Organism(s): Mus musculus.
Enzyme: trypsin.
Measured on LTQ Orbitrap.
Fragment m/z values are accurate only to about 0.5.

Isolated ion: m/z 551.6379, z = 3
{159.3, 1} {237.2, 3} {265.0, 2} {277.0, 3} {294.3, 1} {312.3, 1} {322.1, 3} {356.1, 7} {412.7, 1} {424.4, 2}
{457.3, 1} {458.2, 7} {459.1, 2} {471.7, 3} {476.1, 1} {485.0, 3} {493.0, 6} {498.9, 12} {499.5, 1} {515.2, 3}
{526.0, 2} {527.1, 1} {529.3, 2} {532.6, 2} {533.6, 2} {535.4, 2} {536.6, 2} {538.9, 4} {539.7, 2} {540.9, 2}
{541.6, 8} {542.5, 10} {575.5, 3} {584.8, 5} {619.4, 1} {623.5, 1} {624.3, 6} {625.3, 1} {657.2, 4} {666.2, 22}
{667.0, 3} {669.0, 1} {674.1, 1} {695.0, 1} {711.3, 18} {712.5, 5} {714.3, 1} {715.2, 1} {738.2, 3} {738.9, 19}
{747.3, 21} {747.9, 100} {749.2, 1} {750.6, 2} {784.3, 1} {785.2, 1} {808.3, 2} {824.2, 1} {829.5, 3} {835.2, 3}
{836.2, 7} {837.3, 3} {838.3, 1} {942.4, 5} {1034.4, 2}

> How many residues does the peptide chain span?
Residues: 15.

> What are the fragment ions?
624.3 (y6), 711.3 (y7 +S), 356.1 (y7^2), 584.8 (y11^2), 666.2 (y12^2 +Y), 747.9 (y13^2 +Y), 498.9 (y13^3), 322.1 (b3 +SAY), 485.0 (b4 +Y), 829.5 (b7 +K(+6)PL), 942.4 (b8 +L), 471.7 (b8^2), 515.2 (b9^2 +S), 738.9 (y13-H2O^2), 542.5 (b10-NH3^2), 625.3 (y6 iso1)

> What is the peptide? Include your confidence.
#1 SAYYK(+6)PLLSAEEAAK(+6), 99%

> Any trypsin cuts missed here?
Zero missed sites.

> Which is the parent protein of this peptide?
Staphylococcal nuclease domain-containing protein 1 (Snd1, Q78PY7), residues 637 to 651.

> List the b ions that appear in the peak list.
b3, b4, b7, b8 and b9.